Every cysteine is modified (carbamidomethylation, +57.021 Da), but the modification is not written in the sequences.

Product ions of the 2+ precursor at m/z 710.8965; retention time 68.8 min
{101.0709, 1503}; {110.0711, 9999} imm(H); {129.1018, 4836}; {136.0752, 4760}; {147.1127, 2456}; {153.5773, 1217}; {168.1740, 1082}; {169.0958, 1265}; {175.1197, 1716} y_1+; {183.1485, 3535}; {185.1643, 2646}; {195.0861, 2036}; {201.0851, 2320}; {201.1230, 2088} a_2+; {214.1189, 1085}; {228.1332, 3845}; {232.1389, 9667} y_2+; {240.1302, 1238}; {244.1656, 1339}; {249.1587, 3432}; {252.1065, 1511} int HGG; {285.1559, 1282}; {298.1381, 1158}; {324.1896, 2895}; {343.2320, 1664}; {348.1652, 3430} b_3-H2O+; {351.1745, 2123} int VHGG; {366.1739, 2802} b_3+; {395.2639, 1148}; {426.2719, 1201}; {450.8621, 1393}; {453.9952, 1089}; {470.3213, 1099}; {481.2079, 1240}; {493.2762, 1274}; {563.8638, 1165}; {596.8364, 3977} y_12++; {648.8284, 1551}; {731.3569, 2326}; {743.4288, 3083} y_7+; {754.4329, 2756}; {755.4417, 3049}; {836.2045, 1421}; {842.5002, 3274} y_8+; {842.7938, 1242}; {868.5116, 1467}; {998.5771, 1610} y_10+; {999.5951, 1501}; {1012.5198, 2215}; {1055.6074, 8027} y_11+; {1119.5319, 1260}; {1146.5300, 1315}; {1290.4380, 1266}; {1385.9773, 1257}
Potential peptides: {"EVHGGVVGLLLDGR": 0.90}
Calculated mass: 1419.7834 Da | Mass error: -3.5 ppm | Matched intensity: 41% | Backbone bonds with an ion: 7 of 13 | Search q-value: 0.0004 | Protein match: Methylaspartate mutase (NITMOv2_3302, A0A0K2GFF6) | Location: 570-583 | Species: Nitrospira moscoviensis | Order taken from the database: E1-V2, G5-V6, G8-D12

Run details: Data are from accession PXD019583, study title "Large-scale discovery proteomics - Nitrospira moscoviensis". Source species: Nitrospira moscoviensis. Recorded for this sample: run type: fraction series; strain: M-1; genome: NZ_CP011801.1; material: cells; medium: NOB mineral salts medium with nitrite; setting: membrane bioreactor, steady state; extract: soluble protein fraction, high pH reversed-phase fractionated; fraction: high pH fraction 5. Protein digestion was performed with trypsin. Instrument | Q Exactive.